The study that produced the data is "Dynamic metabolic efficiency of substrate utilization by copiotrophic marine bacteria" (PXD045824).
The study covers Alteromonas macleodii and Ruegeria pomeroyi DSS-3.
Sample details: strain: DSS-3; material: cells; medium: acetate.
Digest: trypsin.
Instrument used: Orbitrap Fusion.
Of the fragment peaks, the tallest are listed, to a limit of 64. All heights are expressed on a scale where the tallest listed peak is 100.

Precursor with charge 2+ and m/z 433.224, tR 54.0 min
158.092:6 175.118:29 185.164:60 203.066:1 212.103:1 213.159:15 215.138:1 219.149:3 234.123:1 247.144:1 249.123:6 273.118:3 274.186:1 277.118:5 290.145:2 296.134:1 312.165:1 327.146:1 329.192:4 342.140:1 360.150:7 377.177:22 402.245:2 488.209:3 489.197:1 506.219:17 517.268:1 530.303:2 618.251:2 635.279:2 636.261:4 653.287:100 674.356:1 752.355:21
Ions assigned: y1 175.118, y2 290.145, y3 377.177, y4 506.219, y5 653.287, y5(2+) 327.146, y6 752.355, b2 213.159, y1-17 158.092, y2-17 273.118, y3-17 360.150, y4-18 488.209, y4-17 489.197, y5-18 635.279, y5-17 636.261, a2 185.164, internal SD 203.066, internal VF-28 219.149, internal VF 247.144, internal FE-28 249.123, internal FE 277.118
Putative peptide: IVFESDR
Est. probability: 0.99
Modifications: none
Calculated mass: 864.4341 Da
Share of listed intensity explained: 94%
Bonds covered: 6 of 6
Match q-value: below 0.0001
From protein: Tol-Pal system protein TolB (tolB, Q5LNU4)
Species: Ruegeria pomeroyi